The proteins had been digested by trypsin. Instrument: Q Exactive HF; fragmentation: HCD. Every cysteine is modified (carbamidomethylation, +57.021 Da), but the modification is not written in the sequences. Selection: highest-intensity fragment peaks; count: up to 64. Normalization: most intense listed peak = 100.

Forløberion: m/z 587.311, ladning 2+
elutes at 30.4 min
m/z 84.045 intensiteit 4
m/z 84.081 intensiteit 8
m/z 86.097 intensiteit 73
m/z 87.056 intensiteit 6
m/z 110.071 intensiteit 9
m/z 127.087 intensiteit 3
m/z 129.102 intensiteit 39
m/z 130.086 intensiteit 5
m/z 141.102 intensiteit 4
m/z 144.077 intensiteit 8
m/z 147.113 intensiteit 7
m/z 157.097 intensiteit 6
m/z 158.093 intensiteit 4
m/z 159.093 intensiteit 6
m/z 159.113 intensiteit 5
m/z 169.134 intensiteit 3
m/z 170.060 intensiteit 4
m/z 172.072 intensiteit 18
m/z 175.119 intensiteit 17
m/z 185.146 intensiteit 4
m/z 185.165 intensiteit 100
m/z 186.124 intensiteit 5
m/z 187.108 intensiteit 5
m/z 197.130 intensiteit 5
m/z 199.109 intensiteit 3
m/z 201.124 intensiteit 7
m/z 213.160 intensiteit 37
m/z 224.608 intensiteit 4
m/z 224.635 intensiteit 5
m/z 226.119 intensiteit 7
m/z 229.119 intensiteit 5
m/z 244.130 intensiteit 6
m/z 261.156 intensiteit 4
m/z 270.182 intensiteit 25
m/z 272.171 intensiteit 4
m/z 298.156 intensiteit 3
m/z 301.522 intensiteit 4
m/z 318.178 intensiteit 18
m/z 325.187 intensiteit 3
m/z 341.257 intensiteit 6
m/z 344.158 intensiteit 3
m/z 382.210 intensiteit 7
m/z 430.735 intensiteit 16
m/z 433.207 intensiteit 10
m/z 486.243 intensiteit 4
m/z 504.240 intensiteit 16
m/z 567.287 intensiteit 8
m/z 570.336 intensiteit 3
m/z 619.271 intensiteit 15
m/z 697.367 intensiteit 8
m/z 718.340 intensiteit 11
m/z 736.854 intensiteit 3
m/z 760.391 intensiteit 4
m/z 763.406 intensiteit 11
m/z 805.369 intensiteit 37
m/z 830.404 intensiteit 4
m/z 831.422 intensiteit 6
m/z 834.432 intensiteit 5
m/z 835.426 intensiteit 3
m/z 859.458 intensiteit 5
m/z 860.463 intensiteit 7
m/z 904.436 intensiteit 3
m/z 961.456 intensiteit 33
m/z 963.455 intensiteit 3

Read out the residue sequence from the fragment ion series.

Neutral precursor mass: 1172.607 Da, from m/z 587.311 at charge 2+.

We read the y series from the C-terminus, starting from water plus a proton (19.018):
y1 147.113: +128.095 = K
y2 261.156: +114.043 = N
y3 318.178: +57.022 = G
y4 433.207: +115.029 = D
y5 504.240: +71.033 = A
y6 619.271: +115.031 = D
y7 718.340: +99.069 = V
y8 805.369: +87.029 = S
y9 904.436: +99.067 = V
y10 961.456: +57.020 = G
Final y -> MH+: 212.16 = a gap consistent with L/I + V

From a start of one proton (1.007), the b ions read from the N-terminal end:
b2 213.160: +212.153 = a gap consistent with L/I + V
b3 270.182: +57.022 = G

Partial sequence: (212.153 Da)GVSVDADGNK.

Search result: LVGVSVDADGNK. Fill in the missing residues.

LV weighs 212.152, for the gap of 212.153.
Its calculated mass is 1172.604 Da, and the precursor gives 1172.607.

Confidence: firm
Explained peaks: 147.113 -> y1, 261.156 -> y2, 318.178 -> y3, 433.207 -> y4, 504.240 -> y5, 619.271 -> y6, 718.340 -> y7, 805.369 -> y8, 904.436 -> y9, 961.456 -> y10, 213.160 -> b2, 270.182 -> b3, 129.102 -> y1-H2O, 130.086 -> y1-NH3, 244.130 -> y2-NH3, 185.165 -> a2, 144.077 -> internal GN-CO, 157.097 -> internal VG, 159.113 -> internal VS-CO, 172.072 -> internal GN, 187.108 -> internal VS, 84.081 -> Imm-K-NH3, 86.097 -> Imm-L/I, 87.056 -> Imm-N